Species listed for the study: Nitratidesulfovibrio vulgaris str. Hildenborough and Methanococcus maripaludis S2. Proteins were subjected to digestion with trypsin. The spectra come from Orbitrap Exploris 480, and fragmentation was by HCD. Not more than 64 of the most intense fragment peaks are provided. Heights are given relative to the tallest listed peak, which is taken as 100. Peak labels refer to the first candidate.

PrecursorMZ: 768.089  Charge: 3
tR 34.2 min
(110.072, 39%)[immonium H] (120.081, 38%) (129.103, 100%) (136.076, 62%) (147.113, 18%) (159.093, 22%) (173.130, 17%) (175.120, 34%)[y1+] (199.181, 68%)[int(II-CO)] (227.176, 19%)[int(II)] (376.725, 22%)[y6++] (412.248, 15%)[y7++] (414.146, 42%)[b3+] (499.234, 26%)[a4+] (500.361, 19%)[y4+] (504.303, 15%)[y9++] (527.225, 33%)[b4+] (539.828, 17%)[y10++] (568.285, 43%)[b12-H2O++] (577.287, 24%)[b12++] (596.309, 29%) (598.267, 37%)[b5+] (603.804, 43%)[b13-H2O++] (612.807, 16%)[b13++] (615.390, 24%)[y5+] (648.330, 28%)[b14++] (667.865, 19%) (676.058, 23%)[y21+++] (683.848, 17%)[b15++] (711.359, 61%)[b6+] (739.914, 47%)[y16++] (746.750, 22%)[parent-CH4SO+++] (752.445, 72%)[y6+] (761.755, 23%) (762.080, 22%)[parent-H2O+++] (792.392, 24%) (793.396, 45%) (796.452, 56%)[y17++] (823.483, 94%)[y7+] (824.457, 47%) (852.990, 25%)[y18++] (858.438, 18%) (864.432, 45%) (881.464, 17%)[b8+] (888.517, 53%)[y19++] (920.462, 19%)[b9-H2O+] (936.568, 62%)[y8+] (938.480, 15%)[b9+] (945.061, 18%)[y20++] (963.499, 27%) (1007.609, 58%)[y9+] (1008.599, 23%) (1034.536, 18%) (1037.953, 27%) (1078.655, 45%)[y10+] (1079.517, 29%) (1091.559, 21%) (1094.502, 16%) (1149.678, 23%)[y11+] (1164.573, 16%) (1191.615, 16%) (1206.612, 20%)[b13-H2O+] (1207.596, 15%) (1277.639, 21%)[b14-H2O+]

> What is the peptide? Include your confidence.
M(+15.99)EHIAIIGGGGTAAALAHDLVLR [secure, 99%]
Further peaks fit a co-eluting peptide: ADVSAQVATAMDSLR (2+), giving y7+ 793.396, y8+ 864.432, y9+ 963.499, y10+ 1091.559